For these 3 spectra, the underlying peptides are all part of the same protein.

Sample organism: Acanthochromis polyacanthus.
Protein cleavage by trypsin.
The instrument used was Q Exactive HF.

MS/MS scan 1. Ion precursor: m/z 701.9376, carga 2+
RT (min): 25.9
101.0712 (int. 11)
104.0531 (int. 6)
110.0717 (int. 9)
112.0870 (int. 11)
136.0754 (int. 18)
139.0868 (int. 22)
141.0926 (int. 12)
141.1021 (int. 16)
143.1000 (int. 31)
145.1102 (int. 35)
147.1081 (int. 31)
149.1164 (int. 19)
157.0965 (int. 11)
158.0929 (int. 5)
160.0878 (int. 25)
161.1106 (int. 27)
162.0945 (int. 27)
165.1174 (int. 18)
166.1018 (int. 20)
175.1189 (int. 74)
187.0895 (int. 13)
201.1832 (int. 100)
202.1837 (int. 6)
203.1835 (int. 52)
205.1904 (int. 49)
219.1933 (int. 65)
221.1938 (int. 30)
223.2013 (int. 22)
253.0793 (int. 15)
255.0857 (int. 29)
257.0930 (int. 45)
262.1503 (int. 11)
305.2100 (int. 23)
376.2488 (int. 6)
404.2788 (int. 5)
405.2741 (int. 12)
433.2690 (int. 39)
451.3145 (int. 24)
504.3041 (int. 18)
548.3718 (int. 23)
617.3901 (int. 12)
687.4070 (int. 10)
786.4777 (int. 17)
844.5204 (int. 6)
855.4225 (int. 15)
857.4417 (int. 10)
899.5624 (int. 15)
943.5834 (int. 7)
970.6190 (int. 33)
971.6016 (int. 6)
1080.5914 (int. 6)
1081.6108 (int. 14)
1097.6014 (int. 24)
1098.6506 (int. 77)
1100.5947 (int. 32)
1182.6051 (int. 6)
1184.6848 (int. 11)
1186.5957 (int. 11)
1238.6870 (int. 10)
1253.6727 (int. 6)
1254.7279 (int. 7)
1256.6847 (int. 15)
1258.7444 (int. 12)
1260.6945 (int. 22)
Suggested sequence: [iTRAQ8plex]-QAIVQVVVSR
Match confidence: firm
Peak annotations: 101.07 imm Q | 112.09 imm R-NH3 | 158.09 y1-NH3 | 175.12 y1 | 262.15 y2 | 305.21 tag ion | 405.27 a1 | 433.27 b1 | 504.30 b2 | 617.39 b3 | 687.41 y6 | 786.48 y7 | 844.52 b5 | 899.56 y8 | 943.58 b6

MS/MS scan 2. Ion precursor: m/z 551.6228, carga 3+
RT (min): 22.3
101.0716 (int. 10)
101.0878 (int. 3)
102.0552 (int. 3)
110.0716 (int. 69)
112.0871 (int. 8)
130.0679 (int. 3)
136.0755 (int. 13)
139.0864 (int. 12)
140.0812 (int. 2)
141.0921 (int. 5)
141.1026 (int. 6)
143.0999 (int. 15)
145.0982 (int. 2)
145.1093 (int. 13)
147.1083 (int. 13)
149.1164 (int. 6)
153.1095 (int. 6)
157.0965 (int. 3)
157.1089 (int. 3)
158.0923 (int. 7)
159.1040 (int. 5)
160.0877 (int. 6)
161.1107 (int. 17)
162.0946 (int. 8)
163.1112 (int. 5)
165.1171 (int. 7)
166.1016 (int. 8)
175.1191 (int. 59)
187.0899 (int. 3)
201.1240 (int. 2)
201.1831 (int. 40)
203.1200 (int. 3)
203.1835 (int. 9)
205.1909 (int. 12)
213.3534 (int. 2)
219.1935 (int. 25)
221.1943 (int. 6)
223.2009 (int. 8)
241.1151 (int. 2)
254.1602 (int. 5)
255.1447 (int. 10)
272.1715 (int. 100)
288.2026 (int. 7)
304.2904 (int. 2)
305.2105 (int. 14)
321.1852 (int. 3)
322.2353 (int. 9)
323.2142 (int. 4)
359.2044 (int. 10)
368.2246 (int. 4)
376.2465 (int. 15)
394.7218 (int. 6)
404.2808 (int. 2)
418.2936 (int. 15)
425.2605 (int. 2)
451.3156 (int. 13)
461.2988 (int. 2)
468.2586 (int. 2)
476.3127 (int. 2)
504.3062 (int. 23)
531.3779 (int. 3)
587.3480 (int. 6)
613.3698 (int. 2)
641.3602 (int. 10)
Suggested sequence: [iTRAQ8plex]-AQHFFMVTDPR
Match confidence: firm
Peak annotations: 101.07 imm Q | 110.07 imm H | 112.09 imm R-NH3 | 157.11 y1-H2O | 158.09 y1-NH3 | 175.12 y1 | 201.12 internal VT | 254.16 y2-H2O | 255.14 y2-NH3 | 272.17 y2 | 305.21 tag ion | 321.19 b3++ | 376.25 b1 | 394.72 b4++ | 468.26 b5++ | 476.31 a2 | 504.31 b2 | 613.37 a3 | 641.36 b3

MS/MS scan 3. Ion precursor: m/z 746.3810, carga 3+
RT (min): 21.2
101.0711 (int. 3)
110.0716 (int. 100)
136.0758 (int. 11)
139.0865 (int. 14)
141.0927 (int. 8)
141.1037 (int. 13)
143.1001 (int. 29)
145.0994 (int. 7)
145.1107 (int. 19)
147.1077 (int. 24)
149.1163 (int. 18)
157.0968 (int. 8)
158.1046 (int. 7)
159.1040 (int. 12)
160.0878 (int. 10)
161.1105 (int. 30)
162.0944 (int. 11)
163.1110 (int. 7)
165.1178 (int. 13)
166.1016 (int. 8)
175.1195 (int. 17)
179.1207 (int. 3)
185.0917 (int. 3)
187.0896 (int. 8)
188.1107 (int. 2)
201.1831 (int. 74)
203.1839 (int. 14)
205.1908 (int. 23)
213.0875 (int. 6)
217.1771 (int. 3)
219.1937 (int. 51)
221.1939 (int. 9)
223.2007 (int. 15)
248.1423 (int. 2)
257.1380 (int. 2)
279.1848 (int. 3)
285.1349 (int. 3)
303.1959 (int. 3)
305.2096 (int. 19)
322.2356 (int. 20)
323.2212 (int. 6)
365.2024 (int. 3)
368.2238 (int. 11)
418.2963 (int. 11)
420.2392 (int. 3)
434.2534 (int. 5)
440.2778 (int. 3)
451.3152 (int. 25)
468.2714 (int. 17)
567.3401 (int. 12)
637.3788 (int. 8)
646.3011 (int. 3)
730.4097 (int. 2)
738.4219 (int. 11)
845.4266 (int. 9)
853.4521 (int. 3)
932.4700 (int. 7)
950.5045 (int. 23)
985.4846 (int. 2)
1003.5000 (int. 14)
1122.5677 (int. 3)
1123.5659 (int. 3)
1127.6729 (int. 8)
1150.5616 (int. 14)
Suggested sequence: [iTRAQ8plex]-YVYDSAFHPDTGEK[iTRAQ8plex]
Match confidence: firm
Peak annotations: 110.07 imm H | 136.08 imm Y | 305.21 tag ion | 440.28 a1 | 451.32 y1 | 468.27 b1 | 567.34 b2 | 637.38 y3 | 730.41 b3 | 738.42 y4 | 845.43 b4 | 853.45 y5 | 932.47 b5 | 950.50 y6 | 985.48 b6-H2O | 1003.50 b6 | 1122.57 a7 | 1123.57 a7 isotope | 1150.56 b7

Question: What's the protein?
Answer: Sidoreflexin (A0A3Q1GE95).

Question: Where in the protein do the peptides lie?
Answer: AQHFFMVTDPR (61-71), YVYDSAFHPDTGEK (109-122), QAIVQVVVSR (260-269).

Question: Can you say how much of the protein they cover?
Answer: Coverage: 35 of 358 residues, 10%.